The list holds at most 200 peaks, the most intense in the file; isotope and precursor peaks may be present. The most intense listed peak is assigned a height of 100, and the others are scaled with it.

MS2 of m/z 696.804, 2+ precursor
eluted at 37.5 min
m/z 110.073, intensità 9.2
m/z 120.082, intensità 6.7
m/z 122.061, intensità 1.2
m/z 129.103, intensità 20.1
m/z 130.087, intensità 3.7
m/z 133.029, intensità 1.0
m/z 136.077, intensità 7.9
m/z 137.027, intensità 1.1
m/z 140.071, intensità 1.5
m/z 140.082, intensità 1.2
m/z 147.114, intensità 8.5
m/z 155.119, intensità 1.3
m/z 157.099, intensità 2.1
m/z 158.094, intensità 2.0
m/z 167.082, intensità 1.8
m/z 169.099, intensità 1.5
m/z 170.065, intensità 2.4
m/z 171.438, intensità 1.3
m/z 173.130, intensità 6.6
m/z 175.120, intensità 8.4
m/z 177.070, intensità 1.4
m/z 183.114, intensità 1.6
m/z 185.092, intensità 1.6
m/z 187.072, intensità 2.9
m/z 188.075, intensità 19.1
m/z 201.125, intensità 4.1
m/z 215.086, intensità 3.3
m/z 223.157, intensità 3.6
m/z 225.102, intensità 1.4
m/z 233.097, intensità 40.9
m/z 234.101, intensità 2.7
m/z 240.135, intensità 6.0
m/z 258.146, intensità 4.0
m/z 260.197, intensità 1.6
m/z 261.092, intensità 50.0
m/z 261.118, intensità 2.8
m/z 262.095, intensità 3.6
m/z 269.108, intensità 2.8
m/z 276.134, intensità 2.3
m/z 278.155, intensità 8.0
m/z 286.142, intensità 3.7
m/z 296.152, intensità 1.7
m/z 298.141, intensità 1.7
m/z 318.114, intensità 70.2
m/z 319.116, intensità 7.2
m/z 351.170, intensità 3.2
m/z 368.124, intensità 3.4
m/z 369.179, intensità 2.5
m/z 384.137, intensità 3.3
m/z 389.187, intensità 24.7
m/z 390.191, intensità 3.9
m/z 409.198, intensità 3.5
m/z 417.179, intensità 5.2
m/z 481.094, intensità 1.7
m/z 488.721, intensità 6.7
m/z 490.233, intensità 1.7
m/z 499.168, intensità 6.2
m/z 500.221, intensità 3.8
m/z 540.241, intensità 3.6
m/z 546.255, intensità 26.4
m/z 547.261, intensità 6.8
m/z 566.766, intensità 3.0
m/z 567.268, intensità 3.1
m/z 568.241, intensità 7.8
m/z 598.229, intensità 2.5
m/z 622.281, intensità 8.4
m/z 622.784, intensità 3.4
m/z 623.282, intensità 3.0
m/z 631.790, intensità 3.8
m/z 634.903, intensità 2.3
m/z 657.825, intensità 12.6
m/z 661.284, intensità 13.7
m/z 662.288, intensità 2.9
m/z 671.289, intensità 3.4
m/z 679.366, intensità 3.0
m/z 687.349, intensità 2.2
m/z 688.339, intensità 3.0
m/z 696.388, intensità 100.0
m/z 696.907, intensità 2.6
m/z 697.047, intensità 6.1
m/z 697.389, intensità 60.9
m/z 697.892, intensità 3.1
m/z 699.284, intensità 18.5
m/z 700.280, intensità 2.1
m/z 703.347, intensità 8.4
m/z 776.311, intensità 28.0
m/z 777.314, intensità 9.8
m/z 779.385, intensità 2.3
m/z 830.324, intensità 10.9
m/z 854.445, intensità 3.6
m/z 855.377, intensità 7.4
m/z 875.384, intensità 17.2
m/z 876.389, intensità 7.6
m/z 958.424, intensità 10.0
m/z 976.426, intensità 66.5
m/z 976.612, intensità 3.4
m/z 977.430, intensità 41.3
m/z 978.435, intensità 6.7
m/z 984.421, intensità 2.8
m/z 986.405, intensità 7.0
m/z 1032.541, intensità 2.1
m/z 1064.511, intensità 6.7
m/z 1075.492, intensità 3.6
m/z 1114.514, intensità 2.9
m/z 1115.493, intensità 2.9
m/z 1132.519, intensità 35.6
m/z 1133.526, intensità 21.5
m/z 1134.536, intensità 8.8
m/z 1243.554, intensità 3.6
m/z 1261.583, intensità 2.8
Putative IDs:
- MEGVTVDDHMMK: 0.99
Chemical formula: C56H93N15O20S3
Theoretical neutral mass: 1391.5883 Da
Bonds covered: 10 of 11
From protein: DBIRD complex subunit ZNF326 (ZNF326, Q5BKZ1)
Residues: 390-401
Peak assignments: 110.073 is immonium H, 129.103 is y1-H2O, 130.087 is y1-NH3, 147.114 is y1, 157.099 is int(GV), 173.130 is int(VT-CO), 183.114 is int(VT-H2O), 187.072 is int(EG), 201.125 is int(VT), 233.097 is a2, 234.101 is a2 M+1, 240.135 is int(GVT-H2O), 258.146 is int(GVT), 261.092 is b2, 262.095 is b2 M+1, 269.108 is int(HM), 278.155 is y2, 286.142 is int(EGV), 318.114 is b3, 319.116 is b3 M+1, 368.124 is int(DDH), 384.137 is int(DHM), 389.187 is a4, 390.191 is a4 M+1, 409.198 is y3, 417.179 is b4, 488.721 is y8++, 500.221 is b5-H2O, 546.255 is y4, 547.261 is y4 M+1, 566.766 is y10++, 567.268 is y10++ M+1, 622.281 is y11-H2O++, 622.784 is y11-H2O++ M+1, 623.282 is y11-H2O++ M+2, 661.284 is y5, 662.288 is y5 M+1, 776.311 is y6, 777.314 is y6 M+1, 875.384 is y7, 876.389 is y7 M+1, 958.424 is y8-H2O, 976.426 is y8, 977.430 is y8 M+1, 978.435 is y8 M+2, 984.421 is b9, 1075.492 is y9, 1114.514 is y10-H2O, 1115.493 is y10-NH3, 1132.519 is y10, 1133.526 is y10 M+1, 1134.536 is y10 M+2, 1243.554 is y11-H2O

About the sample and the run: The sample under study is from Homo sapiens. Precursor fragmentation: HCD.